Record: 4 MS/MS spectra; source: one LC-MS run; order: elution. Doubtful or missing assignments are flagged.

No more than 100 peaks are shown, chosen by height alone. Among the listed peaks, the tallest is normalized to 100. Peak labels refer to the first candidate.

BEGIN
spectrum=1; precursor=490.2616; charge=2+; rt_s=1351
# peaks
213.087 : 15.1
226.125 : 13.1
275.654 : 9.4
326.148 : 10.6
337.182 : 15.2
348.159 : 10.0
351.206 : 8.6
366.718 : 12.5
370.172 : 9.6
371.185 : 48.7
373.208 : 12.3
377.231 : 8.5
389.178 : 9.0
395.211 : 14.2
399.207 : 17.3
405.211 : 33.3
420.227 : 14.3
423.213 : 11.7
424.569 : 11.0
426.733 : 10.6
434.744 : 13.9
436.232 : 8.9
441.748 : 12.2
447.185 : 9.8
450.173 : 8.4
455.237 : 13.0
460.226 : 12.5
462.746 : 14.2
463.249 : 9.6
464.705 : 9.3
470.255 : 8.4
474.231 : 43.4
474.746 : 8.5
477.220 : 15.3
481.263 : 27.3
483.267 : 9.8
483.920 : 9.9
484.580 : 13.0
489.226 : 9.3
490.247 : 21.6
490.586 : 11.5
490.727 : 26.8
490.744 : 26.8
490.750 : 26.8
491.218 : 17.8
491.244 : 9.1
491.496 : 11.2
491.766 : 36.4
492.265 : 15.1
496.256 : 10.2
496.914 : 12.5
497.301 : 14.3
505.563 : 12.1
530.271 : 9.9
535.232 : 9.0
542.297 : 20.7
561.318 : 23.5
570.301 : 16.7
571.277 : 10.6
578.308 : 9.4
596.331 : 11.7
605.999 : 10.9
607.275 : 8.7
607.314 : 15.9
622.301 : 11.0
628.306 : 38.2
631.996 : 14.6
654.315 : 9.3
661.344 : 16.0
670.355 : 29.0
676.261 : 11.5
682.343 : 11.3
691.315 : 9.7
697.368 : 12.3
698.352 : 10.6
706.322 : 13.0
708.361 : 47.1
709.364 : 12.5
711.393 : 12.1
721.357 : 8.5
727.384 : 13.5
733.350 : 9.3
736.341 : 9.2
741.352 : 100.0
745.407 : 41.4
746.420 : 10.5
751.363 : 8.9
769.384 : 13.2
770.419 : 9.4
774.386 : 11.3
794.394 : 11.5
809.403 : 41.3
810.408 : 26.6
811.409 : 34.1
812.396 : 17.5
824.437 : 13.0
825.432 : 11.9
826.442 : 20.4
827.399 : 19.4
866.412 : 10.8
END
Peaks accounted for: no ion series assigned
Ranking: none found

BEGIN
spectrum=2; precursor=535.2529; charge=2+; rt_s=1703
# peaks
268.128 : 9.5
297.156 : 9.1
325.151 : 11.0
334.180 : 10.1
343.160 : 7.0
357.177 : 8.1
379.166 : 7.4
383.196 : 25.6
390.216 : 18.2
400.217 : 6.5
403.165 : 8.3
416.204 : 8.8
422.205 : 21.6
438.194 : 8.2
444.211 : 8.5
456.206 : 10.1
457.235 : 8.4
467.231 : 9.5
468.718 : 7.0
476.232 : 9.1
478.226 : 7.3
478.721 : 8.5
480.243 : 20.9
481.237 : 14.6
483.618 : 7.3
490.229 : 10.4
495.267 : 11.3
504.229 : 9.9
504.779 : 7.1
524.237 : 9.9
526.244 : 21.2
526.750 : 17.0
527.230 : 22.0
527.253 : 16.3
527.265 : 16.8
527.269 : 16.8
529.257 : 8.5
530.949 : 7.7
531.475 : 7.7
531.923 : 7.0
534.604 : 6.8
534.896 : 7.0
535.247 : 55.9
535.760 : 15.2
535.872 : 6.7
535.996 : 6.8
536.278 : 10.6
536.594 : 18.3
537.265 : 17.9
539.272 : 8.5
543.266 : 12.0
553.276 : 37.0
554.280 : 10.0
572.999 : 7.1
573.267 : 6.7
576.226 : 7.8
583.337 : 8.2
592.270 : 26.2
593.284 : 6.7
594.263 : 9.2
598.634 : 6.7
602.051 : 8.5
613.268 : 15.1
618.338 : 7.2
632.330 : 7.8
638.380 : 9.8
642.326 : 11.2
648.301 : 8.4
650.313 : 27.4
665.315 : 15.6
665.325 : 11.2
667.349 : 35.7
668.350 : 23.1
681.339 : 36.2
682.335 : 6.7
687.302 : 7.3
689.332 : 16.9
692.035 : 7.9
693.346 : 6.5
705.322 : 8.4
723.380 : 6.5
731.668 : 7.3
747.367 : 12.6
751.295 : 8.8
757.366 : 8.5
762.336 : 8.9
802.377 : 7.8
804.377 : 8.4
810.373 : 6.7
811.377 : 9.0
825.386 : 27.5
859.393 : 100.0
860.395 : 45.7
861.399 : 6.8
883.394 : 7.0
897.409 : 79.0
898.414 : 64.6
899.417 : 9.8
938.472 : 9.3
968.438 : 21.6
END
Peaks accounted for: y3 (390.216), parent-H2O++ (526.244), parent-H2O++ isotope (526.750), parent-H2O++ 2nd isotope (527.253), parent++ (535.247), y4 (553.276), y4 isotope (554.280), y5 (681.339), y6 (810.373), y7 (897.409), y7 isotope (898.414), y7 2nd isotope (899.417), y8 (968.438)
Ranking:
* TASEQYGWK (high)
Chemical formula: C48H68N12O16

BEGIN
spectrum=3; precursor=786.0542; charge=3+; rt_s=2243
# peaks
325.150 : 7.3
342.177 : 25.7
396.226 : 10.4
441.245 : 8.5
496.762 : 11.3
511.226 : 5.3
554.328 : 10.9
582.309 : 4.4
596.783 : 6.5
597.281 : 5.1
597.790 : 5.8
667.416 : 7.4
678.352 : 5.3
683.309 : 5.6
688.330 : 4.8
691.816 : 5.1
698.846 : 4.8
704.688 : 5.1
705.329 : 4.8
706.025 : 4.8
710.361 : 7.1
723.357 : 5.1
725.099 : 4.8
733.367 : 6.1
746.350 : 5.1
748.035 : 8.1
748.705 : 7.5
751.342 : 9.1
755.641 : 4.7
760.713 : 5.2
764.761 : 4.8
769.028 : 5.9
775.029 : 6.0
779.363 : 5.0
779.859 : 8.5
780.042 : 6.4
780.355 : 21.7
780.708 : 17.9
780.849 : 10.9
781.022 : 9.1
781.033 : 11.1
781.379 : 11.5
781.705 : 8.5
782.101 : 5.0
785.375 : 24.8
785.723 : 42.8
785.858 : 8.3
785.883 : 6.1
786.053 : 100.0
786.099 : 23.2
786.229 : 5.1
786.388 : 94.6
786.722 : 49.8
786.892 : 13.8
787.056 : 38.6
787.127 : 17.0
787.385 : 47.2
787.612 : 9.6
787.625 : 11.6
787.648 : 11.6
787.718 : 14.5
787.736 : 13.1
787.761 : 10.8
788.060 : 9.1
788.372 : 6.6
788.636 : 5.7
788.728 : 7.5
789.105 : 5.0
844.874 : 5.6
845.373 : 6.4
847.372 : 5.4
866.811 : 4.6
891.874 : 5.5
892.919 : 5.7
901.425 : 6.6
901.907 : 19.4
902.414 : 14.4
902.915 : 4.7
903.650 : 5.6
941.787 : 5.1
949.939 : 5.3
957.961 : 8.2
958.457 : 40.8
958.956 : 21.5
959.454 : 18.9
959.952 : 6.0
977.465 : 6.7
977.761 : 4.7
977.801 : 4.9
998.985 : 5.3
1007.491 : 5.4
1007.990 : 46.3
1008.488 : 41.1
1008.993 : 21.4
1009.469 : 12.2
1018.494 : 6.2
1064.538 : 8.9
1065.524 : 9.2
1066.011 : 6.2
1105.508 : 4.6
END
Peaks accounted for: no ion series assigned
Ranking: unassigned

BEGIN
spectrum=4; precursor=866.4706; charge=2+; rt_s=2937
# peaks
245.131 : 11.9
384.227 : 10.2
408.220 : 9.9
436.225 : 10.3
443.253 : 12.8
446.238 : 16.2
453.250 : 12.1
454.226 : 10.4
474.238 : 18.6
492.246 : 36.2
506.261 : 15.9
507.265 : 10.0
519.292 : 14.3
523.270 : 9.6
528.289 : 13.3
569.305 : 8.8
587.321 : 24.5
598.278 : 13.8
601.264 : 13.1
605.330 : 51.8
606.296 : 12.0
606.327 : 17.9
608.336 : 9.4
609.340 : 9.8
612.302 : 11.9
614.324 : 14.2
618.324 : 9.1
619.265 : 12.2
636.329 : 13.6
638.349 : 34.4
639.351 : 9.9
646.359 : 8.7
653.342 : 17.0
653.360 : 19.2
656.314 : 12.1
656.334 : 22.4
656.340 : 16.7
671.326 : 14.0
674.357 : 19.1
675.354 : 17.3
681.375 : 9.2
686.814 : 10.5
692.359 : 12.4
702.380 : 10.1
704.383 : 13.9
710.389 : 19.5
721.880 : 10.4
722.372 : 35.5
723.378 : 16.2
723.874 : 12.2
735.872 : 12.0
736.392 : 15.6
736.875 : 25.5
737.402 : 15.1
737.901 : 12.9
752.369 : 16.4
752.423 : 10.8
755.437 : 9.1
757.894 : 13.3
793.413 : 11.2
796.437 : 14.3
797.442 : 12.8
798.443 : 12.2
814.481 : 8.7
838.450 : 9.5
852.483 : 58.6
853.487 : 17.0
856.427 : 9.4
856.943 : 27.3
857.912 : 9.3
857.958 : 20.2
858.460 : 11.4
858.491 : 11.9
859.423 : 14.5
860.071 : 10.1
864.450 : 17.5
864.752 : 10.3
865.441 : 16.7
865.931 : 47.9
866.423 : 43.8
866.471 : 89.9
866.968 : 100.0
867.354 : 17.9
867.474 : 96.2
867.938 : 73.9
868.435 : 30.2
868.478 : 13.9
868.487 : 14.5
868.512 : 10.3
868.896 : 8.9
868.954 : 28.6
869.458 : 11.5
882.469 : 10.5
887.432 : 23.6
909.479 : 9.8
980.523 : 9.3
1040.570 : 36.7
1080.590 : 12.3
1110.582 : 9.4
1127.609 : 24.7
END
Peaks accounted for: b5-H2O (474.238), b5 (492.246), b6-H2O (587.321), b6 (605.330), b6 isotope (606.327), b7-H2O (674.357), b7 (692.359), y7 (814.481), parent-NH3++ (857.958), parent-NH3++ isotope (858.460), parent++ (866.471), parent++ isotope (866.968), parent++ 2nd isotope (867.474), y9 (1040.570), y10-NH3 (1110.582), y10 (1127.609)
Ranking:
* VASSFISPEQAIQNLK (fairly high)
Chemical formula: C77H126N20O25

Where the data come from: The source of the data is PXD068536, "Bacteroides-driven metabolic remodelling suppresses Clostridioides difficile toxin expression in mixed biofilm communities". organism=Phocaeicola dorei CL02T00C15. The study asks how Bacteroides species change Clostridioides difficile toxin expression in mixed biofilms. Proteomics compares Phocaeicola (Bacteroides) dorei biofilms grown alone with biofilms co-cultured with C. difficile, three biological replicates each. Biofilms in SAB+ medium under anaerobic conditions; tryptic digestion; label-free nanoLC (C18 PepSep) coupled to timsTOF Pro in DDA-PASEF mode. Conditions of this sample: strain: CL02T00C15; medium: SAB+ broth. Digested with trypsin. Instrument: timsTOF Pro.